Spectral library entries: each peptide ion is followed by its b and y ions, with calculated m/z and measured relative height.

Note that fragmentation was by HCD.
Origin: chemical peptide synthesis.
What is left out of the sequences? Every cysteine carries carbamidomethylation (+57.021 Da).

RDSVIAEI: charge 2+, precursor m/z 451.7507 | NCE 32
132.102	64	y1+
261.145	4	y2+
272.135	3	b2+
286.164	2	b5++
321.682	1	b6++
332.182	2	y3+
359.167	5	b3+
458.236	52	b4+
544.334	8	y5+
571.320	87	b5+
642.357	100	b6+
771.400	95	b7+

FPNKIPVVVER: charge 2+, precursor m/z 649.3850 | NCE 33
175.119	8	y1+
245.128	6	b2+
359.171	4	b3+
403.230	1	y3+
487.266	12	b4+
502.298	1	y4+
527.324	2	y9++
575.851	12	y10++
600.350	17	b5+
601.367	5	y5+
698.420	100	y6+
811.504	22	y7+
939.599	8	y8+
1053.641	12	y9+

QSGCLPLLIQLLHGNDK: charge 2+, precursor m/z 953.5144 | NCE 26
147.113	3	y1+
216.098	5	b2+
262.140	3	y2+
273.119	6	b3+
376.183	3	y3+
433.150	13	b4+
433.204	17	y4+
546.234	32	b5+
570.263	25	y5+
643.287	2	b6+
680.901	27	y12++
683.347	12	y6+
737.443	6	y13++
756.371	7	b7+
796.431	11	y7+
817.458	4	y14++
845.969	17	y15++
869.455	9	b8+
880.462	10	b16++
889.485	11	y16++
924.490	29	y8+
982.539	9	b9+
1037.574	32	y9+
1110.598	3	b10+
1150.658	19	y10+
1223.682	3	b11+
1263.742	6	y11+
1336.766	4	b12+
1360.795	100	y12+
1473.879	11	y13+
1690.931	2	y15+